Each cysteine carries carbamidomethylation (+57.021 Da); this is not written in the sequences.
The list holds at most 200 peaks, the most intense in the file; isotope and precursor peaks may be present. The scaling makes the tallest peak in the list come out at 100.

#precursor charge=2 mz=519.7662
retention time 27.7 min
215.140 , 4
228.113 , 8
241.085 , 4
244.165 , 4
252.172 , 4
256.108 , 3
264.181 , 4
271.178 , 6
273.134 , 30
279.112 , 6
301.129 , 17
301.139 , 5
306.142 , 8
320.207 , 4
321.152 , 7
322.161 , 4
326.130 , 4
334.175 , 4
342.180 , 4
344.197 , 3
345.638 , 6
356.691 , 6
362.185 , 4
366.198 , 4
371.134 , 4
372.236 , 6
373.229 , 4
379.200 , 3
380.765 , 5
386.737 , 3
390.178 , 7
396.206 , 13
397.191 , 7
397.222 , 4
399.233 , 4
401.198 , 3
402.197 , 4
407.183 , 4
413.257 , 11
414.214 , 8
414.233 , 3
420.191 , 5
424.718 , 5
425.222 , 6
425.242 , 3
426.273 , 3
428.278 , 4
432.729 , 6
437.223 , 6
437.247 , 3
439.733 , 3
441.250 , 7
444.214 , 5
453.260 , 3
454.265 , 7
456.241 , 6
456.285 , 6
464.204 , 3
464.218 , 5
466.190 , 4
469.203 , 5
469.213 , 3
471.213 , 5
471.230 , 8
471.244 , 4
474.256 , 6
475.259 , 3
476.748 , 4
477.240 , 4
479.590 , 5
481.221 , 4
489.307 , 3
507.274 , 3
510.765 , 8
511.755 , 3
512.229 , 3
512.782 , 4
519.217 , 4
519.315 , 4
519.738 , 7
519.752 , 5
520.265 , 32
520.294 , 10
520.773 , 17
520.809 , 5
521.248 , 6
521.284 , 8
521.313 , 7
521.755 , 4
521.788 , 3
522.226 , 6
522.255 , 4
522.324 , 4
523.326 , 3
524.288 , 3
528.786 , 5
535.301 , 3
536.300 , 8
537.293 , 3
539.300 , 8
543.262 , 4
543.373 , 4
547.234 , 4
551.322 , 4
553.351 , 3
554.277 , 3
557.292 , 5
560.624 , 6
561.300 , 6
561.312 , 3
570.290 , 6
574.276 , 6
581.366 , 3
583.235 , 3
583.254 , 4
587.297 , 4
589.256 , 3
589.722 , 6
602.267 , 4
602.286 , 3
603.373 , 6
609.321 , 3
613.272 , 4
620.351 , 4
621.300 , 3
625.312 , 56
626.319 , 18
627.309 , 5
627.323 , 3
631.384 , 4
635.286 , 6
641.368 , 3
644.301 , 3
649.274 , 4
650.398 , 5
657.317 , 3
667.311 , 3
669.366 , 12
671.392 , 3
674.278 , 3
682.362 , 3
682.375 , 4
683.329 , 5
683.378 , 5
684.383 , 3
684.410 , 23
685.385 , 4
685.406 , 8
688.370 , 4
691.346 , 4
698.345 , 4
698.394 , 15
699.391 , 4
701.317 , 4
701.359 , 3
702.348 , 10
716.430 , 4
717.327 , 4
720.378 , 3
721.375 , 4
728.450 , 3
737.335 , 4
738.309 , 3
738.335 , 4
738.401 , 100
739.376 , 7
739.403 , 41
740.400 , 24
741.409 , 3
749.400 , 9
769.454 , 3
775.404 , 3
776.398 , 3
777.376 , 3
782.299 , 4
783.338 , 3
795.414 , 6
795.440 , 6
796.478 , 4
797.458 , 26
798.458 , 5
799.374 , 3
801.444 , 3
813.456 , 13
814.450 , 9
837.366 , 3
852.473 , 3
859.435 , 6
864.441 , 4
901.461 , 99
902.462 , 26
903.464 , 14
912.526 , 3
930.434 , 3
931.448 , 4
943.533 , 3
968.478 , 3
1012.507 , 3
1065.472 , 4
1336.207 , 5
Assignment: HYLGMVYR (very high)
Modifications: none | Formula: C48H71N13O11S | Theoretical neutral mass: 1037.5117 Da | Intensity explained: 34% | Bond coverage: 5 of 7 | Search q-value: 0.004 | Measured neutral mass: 1037.518 Da | Specificity: one end was not made by the enzyme | Residues whose order the peaks leave open: V6-R8
Annotation: a2 (273.134), b2 (301.129), y2-NH3 (321.152), int(YLG) (334.175), b3-H2O (396.206), b3 (414.214), y3 (437.247), b4 (471.230), y5 (625.312), y5 M+1 (626.319), y5 M+2 (627.323), b6-H2O (683.329), y6-NH3 (721.375), y6 (738.401), y6 M+1 (739.403), y6 M+2 (740.400), y6 M+3 (741.409), y7 (901.461), y7 M+1 (902.462), y7 M+2 (903.464)

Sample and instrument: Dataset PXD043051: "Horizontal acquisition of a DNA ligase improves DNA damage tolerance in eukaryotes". The sample originates from Adineta vaga. Recorded for this sample: material: whole animal soluble protein extract. Digest: trypsin. MS/MS acquired on timsTOF Pro.